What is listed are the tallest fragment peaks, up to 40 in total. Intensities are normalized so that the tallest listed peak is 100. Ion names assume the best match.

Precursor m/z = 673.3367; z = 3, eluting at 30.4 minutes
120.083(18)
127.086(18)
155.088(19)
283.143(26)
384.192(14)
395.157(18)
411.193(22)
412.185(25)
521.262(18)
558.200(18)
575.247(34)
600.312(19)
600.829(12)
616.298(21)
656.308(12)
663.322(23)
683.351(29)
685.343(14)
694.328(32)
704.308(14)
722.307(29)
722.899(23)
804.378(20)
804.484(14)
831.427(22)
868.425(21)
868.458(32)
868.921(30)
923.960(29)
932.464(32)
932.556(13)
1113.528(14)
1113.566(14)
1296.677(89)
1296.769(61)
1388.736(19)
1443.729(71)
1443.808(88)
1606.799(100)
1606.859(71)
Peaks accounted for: 600.312 y10 2+, 1296.677 y11, 1443.729 y12, 1606.799 y13, 868.425 y14 2+, 932.464 y15 2+, 283.143 b3, 412.185 b4, 575.247 b5, 722.307 b6, 923.960 y15-NH3 2+, 395.157 b4-NH3, 704.308 b6-H2O, 127.086 a2, 120.083 immonium F, 868.921 y14 2+ 13C
Top candidate: GPQEYFPPTDVEVVERR
Assignment confidence: probable, 90%
Modifications: none
Elemental formula: C90H136N24O29
Error: -1.1 ppm
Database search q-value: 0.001
Source protein: Major vault protein repeat domain-containing protein (T265_16303, A0A074ZRZ8)
Position in protein: 22-38
Measured neutral mass: 2016.988 Da
Order taken from the database: G1-P2, P8-R17

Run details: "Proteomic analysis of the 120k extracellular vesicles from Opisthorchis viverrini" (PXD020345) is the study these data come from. Sample origin: Opisthorchis viverrini. Digestion protease: trypsin. Spectra were acquired on TripleTOF 6600.